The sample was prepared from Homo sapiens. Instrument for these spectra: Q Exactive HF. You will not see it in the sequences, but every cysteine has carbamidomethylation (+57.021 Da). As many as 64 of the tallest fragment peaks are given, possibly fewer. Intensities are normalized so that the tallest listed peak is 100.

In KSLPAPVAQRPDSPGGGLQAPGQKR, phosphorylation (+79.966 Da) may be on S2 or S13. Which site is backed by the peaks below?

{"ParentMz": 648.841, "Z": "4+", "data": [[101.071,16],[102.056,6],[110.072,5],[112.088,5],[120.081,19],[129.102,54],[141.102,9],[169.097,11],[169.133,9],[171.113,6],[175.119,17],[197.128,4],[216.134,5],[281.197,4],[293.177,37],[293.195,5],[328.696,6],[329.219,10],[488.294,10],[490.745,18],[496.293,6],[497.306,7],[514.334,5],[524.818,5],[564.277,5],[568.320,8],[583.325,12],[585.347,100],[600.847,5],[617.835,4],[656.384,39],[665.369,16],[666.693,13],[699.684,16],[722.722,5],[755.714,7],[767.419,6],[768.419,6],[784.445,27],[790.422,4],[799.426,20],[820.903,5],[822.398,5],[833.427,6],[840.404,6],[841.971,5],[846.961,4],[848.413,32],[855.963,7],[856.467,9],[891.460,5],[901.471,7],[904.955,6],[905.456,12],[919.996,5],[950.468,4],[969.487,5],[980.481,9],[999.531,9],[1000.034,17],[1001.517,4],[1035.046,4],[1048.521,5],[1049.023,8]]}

The position is S13, as in KSLPAPVAQRPDS(+79.97)PGGGLQAPGQKR. There is a fit between b3 at 329.219, b5 at 497.306 and b10^2 at 524.818 and S13, and none between b3 at 329.219, b5 at 497.306 and b10^2 at 524.818 and S2.

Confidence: confident, 99%
Annotation: immonium Q (101.071) | immonium R-17 (112.088) | PA-28 internal (141.102) | PA internal (169.097) | PV-28 internal (169.133) | VA internal (171.113) | y1 (175.119) | PV internal (197.128) | b2 (216.134) | y5^2 (293.177) | y6^2 (328.696) | b3 (329.219) | y4 (488.294) | b5 (497.306) | b10^2 (524.818) | y5-17 (568.320) | y12^2 (583.325) | y5 (585.347) | y13-98^2 (617.835) | y6 (656.384) | b13-98^2 (665.369) | y7-17 (767.419) | y7 (784.445) | b17-98^2 (799.426) | b17^2 (848.413) | b18-98^2 (855.963) | b18-98^2+i (856.467) | y18-98^2 (901.471) | b18^2 (904.955) | b18^2+i (905.456) | b19-98^2 (919.996) | y18^2 (950.468) | y20-98^2 (999.531) | y20-98^2+i (1000.034) | y21-98^2 (1035.046) | y20^2 (1048.521) | y20^2+i (1049.023)